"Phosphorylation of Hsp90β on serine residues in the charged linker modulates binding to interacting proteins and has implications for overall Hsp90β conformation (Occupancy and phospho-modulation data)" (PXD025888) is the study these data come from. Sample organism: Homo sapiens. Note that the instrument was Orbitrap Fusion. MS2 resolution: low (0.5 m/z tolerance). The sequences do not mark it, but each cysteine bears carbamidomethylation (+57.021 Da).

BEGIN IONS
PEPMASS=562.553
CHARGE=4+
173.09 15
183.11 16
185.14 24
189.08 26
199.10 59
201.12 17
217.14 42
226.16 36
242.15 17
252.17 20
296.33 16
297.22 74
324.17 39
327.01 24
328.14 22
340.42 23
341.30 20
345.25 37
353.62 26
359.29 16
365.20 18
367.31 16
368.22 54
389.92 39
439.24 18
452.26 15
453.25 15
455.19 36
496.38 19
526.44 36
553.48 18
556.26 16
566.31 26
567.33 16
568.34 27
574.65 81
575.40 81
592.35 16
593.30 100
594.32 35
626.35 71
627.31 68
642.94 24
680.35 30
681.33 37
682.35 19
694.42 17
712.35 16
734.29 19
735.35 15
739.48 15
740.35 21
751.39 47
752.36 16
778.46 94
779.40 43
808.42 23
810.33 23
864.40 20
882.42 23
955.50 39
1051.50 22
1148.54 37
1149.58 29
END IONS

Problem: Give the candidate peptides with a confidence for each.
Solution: INHSNNAIVK[Label:13C(6)15N(2)]PPEMTPQAAAK[Label:13C(6)15N(2)]
Certainty: almost certain

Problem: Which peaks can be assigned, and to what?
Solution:
- 593.30: y6
- 574.65: y11^2
- 297.22: y3
- 368.22: y4
- 751.39: b7
- 1148.54: y11
- 226.16: y2
- 526.44: y10^2
- 594.32: y6 isotope
- 680.35: b6
- 1149.58: y11 isotope
- 566.31: b5
- 642.94: y12^2
- 808.42: y8-NH3
- 1051.50: y10
- 864.40: b8
- 496.38: y5
- 734.29: b7-NH3
- 365.20: b3
- 694.42: y7
- 752.36: b7 isotope
- 183.11: b3^2
- 367.31: b10^3 or b7-H2O^2
- 712.35: b13^2 or y20^3
- 452.26: b4